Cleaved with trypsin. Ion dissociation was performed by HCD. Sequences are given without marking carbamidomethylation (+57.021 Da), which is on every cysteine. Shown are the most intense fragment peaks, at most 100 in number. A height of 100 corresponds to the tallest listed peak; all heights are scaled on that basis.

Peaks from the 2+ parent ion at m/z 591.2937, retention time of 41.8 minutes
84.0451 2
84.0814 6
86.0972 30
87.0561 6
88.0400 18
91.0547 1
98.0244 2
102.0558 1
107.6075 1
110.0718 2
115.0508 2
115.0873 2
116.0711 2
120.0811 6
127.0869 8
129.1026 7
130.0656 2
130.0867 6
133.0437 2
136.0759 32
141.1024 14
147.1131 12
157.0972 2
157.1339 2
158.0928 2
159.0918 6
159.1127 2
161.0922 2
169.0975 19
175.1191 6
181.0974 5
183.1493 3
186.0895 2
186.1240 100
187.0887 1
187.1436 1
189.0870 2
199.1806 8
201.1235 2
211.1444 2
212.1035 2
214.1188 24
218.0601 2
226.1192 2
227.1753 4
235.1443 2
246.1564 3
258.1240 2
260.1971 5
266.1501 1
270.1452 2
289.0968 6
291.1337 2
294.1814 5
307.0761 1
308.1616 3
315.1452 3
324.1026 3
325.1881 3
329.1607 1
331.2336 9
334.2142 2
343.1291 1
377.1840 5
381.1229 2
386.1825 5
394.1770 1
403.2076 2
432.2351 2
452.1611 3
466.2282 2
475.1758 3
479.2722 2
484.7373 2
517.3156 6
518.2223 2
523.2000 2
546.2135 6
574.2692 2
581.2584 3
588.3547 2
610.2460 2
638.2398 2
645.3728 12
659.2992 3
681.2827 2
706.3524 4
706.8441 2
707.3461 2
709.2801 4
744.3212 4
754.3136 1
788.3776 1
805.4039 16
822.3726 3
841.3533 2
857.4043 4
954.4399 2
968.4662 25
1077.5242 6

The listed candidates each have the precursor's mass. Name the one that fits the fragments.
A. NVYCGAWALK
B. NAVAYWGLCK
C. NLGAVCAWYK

Candidate A. Series b and y, matched ions: 12 for A, 2 for B and 2 for C.

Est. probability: 99%
Explained peaks:
84.0814: K-NH3 immonium
86.0972: L/I immonium
87.0561: a1
129.1026: y1-H2O
130.0867: y1-NH3
133.0437: C(cam) immonium
136.0759: Y immonium
147.1131: y1
159.0918: W immonium
186.1240: a2
214.1188: b2
218.0601: internal-CG
258.1240: internal-AW
260.1971: y2
289.0968: internal-CGA
315.1452: internal-GAW
324.1026: internal-YC
329.1607: internal-AWA
331.2336: y3
377.1840: b3
381.1229: internal-YCG
386.1825: internal-GAWA
403.2076: y7^2
452.1611: internal-YCGA
475.1758: internal-CGAW
484.7373: y8^2
517.3156: y4
588.3547: y5
645.3728: y6
788.3776: y7-NH3
805.4039: y7
968.4662: y8